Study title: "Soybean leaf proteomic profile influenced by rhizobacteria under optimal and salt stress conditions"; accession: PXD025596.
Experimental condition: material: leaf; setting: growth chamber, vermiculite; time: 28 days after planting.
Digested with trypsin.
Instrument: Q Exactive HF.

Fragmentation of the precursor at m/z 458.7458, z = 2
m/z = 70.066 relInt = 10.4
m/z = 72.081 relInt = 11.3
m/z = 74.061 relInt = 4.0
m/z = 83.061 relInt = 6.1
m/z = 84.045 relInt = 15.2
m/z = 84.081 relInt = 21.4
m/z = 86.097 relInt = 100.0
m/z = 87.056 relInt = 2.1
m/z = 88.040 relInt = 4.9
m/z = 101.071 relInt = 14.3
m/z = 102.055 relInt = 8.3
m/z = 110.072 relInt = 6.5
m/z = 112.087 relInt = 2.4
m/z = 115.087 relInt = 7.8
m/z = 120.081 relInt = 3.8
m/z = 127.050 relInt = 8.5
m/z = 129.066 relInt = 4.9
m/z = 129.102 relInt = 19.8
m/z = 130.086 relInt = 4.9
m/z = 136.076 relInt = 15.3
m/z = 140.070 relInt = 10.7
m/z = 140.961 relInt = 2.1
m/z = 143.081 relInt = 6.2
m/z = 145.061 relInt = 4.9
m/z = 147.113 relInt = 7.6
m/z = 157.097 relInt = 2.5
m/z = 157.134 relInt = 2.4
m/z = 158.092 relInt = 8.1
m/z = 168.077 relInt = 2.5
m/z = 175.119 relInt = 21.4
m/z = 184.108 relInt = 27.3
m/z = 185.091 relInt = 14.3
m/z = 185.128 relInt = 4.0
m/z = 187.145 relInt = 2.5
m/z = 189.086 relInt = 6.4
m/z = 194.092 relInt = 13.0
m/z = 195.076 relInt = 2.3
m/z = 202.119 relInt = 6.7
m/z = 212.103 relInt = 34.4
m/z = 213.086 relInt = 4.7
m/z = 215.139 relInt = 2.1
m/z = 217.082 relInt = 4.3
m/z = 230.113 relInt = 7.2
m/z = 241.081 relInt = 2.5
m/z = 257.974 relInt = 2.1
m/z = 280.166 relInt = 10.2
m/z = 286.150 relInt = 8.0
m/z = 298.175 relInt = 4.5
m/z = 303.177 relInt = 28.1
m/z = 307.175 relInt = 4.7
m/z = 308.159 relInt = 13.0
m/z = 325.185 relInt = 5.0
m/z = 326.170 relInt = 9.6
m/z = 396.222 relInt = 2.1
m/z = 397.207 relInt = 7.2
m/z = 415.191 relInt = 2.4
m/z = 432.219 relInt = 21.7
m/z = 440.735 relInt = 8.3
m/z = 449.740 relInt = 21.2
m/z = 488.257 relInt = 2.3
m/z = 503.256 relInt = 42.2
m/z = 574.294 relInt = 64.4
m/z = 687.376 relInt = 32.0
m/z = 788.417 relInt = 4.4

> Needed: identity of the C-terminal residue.
Arginine, written R.

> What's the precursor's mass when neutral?
915.477 Da, found by subtracting 1.00728 from the m/z and multiplying the difference by 2.

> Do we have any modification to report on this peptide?
No, none to report.

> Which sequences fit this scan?
QTIAAEGAR (99%)

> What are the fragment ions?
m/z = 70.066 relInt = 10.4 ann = ?
m/z = 72.081 relInt = 11.3 ann = ?
m/z = 74.061 relInt = 4.0 ann = immonium T
m/z = 83.061 relInt = 6.1 ann = ?
m/z = 84.045 relInt = 15.2 ann = immonium E-H2O
m/z = 84.081 relInt = 21.4 ann = ?
m/z = 86.097 relInt = 100.0 ann = immonium L/I
m/z = 87.056 relInt = 2.1 ann = ?
m/z = 88.040 relInt = 4.9 ann = ?
m/z = 101.071 relInt = 14.3 ann = a1+
m/z = 102.055 relInt = 8.3 ann = immonium E
m/z = 110.072 relInt = 6.5 ann = ?
m/z = 112.087 relInt = 2.4 ann = immonium R-NH3
m/z = 115.087 relInt = 7.8 ann = AA-CO internal
m/z = 120.081 relInt = 3.8 ann = ?
m/z = 127.050 relInt = 8.5 ann = ?
m/z = 129.066 relInt = 4.9 ann = GA internal
m/z = 129.102 relInt = 19.8 ann = ?
m/z = 130.086 relInt = 4.9 ann = ?
m/z = 136.076 relInt = 15.3 ann = ?
m/z = 140.070 relInt = 10.7 ann = ?
m/z = 140.961 relInt = 2.1 ann = ?
m/z = 143.081 relInt = 6.2 ann = AA internal
m/z = 145.061 relInt = 4.9 ann = ?
m/z = 147.113 relInt = 7.6 ann = ?
m/z = 157.097 relInt = 2.5 ann = ?
m/z = 157.134 relInt = 2.4 ann = IA-CO internal
m/z = 158.092 relInt = 8.1 ann = y1-NH3+
m/z = 168.077 relInt = 2.5 ann = ?
m/z = 175.119 relInt = 21.4 ann = y1+
m/z = 184.108 relInt = 27.3 ann = ?
m/z = 185.091 relInt = 14.3 ann = ?
m/z = 185.128 relInt = 4.0 ann = IA internal
m/z = 187.145 relInt = 2.5 ann = TI-CO internal
m/z = 189.086 relInt = 6.4 ann = ?
m/z = 194.092 relInt = 13.0 ann = ?
m/z = 195.076 relInt = 2.3 ann = ?
m/z = 202.119 relInt = 6.7 ann = a2+
m/z = 212.103 relInt = 34.4 ann = b2-H2O+
m/z = 213.086 relInt = 4.7 ann = b2-NH3+
m/z = 215.139 relInt = 2.1 ann = TI internal
m/z = 217.082 relInt = 4.3 ann = ?
m/z = 230.113 relInt = 7.2 ann = b2+
m/z = 241.081 relInt = 2.5 ann = ?
m/z = 257.974 relInt = 2.1 ann = ?
m/z = 280.166 relInt = 10.2 ann = ?
m/z = 286.150 relInt = 8.0 ann = y3-NH3+
m/z = 298.175 relInt = 4.5 ann = ?
m/z = 303.177 relInt = 28.1 ann = y3+
m/z = 307.175 relInt = 4.7 ann = ?
m/z = 308.159 relInt = 13.0 ann = ?
m/z = 325.185 relInt = 5.0 ann = b3-H2O+
m/z = 326.170 relInt = 9.6 ann = b3-NH3+
m/z = 396.222 relInt = 2.1 ann = b4-H2O+
m/z = 397.207 relInt = 7.2 ann = b4-NH3+
m/z = 415.191 relInt = 2.4 ann = y4-NH3+
m/z = 432.219 relInt = 21.7 ann = y4+
m/z = 440.735 relInt = 8.3 ann = ?
m/z = 449.740 relInt = 21.2 ann = p-H2O++
m/z = 488.257 relInt = 2.3 ann = ?
m/z = 503.256 relInt = 42.2 ann = y5+
m/z = 574.294 relInt = 64.4 ann = y6+
m/z = 687.376 relInt = 32.0 ann = y7+
m/z = 788.417 relInt = 4.4 ann = y8+

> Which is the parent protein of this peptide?
Mitochondrial carnitine/acylcarnitine carrier-like protein (LOC100787304, C6TFK7), residues 55 to 63.